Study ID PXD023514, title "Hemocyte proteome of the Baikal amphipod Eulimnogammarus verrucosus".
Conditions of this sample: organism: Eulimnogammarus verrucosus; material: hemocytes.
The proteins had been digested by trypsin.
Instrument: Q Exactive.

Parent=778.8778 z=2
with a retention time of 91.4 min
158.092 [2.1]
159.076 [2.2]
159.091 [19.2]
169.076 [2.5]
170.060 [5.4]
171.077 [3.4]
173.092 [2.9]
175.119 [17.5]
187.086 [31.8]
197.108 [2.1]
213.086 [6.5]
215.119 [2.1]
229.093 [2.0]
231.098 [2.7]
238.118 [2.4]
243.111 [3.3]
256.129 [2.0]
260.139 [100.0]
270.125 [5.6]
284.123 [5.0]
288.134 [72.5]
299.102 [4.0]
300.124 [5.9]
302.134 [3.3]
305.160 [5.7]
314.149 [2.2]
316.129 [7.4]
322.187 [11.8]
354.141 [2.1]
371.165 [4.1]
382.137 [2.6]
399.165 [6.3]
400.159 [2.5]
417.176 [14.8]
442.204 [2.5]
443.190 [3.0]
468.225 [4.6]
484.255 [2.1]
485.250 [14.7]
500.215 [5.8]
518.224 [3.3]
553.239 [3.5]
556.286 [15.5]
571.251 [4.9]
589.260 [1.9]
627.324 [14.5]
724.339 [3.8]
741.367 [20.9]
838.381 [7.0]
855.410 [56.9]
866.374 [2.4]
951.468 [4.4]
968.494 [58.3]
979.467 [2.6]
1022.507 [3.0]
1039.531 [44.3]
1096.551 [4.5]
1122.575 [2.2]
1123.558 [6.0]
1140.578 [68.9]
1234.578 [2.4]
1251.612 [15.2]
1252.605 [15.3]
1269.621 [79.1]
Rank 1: TWETAINNAAYFR, 0.99
PTMs: none
Chemical formula: C71H101N19O21
Calculated monoisotopic mass: 1555.7419 Da
Precursor mass error: -0.6 ppm
Share of listed intensity explained: 88%
Backbone bonds with an ion: 11 of 12
Order taken from the database: T1-W2
Assignments:
| m/z | ion |
|---|---|
| 158.092 | y1-NH3 |
| 159.091 | immonium W |
| 173.092 | TA internal |
| 175.119 | y1 |
| 213.086 | ET-H2O internal |
| 229.093 | NN internal |
| 231.098 | ET internal |
| 260.139 | a2 |
| 270.125 | b2-H2O |
| 284.123 | ETA-H2O internal |
| 288.134 | b2 |
| 302.134 | ETA internal |
| 305.160 | y2-NH3 |
| 316.129 | WE internal |
| 322.187 | y2 |
| 371.165 | NNAA internal |
| 399.165 | b3-H2O |
| 417.176 | b3 |
| 468.225 | y3-NH3 |
| 485.250 | y3 |
| 500.215 | b4-H2O |
| 518.224 | b4 |
| 556.286 | y4 |
| 571.251 | b5-H2O |
| 589.260 | b5 |
| 627.324 | y5 |
| 724.339 | y6-NH3 |
| 741.367 | y6 |
| 838.381 | y7-NH3 |
| 855.410 | y7 |
| 951.468 | y8-NH3 |
| 968.494 | y8 |
| 1022.507 | y9-NH3 |
| 1039.531 | y9 |
| 1122.575 | y10-H2O |
| 1123.558 | y10-NH3 |
| 1140.578 | y10 |
| 1251.612 | y11-H2O |
| 1252.605 | y11-NH3 |
| 1269.621 | y11 |